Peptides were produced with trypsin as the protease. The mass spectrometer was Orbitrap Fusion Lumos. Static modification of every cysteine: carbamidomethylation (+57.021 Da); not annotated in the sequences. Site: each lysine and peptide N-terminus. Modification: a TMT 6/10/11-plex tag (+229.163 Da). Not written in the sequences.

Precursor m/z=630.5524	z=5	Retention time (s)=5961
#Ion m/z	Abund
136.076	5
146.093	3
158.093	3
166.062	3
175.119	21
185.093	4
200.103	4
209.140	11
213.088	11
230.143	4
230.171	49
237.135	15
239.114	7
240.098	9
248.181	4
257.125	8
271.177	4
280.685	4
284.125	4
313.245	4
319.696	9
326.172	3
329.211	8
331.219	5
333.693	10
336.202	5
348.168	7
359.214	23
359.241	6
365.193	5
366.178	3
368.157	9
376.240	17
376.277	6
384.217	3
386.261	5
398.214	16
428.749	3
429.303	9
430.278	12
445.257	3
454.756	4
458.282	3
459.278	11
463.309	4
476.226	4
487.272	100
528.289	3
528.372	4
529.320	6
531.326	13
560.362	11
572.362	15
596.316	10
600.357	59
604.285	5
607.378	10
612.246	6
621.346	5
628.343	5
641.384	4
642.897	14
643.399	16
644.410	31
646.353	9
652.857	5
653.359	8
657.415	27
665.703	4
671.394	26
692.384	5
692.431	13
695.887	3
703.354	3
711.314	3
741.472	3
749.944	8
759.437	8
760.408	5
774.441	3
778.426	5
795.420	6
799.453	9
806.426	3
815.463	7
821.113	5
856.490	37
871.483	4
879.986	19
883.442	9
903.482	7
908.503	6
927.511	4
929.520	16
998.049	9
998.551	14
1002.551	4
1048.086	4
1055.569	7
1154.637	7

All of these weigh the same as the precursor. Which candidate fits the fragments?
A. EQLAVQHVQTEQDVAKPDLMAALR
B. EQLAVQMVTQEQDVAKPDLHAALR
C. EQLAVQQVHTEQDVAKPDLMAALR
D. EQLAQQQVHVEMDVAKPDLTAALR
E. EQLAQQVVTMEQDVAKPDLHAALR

Candidate D, EQLAQQQVHVEMDVAKPDLTAALR. Matched ions (b and y): 7 for A, 7 for B, 7 for C, 29 for D and 9 for E.

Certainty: 99%
Interpreted peaks: {"158.093": "y1-NH3+", "175.119": "y1+", "185.093": "int PD-CO", "200.103": "int AQ", "209.140": "int VH-CO", "213.088": "int PD", "230.171": "intact tag", "237.135": "int VH", "257.125": "int QQ", "271.177": "y2-NH3+", "326.172": "int PDL", "331.219": "a1+", "336.202": "int VHV", "348.168": "int HVE-H2O", "359.214": "b1+", "359.241": "y3+", "365.193": "int QVH", "366.178": "int HVE", "428.749": "y8++", "429.303": "int AK", "430.278": "y4+", "459.278": "a2+", "487.272": "b2+", "528.372": "int VAK", "531.326": "y5+", "572.362": "a3+", "600.357": "b3+", "607.378": "y9++", "641.384": "int AKPD", "642.897": "y10++", "643.399": "a4+", "644.410": "y6+", "646.353": "b9++", "665.703": "y16+++", "671.394": "b4+", "692.431": "y11++", "695.887": "b10++", "749.944": "y12++", "759.437": "y7+", "760.408": "b11++", "799.453": "b5+", "815.463": "y13++", "856.490": "y8+", "879.986": "y14++", "883.442": "b13++", "927.511": "b6+", "929.520": "y15++", "998.049": "y16++", "998.551": "y16++ isotope", "1055.569": "b7+", "1154.637": "b8+"}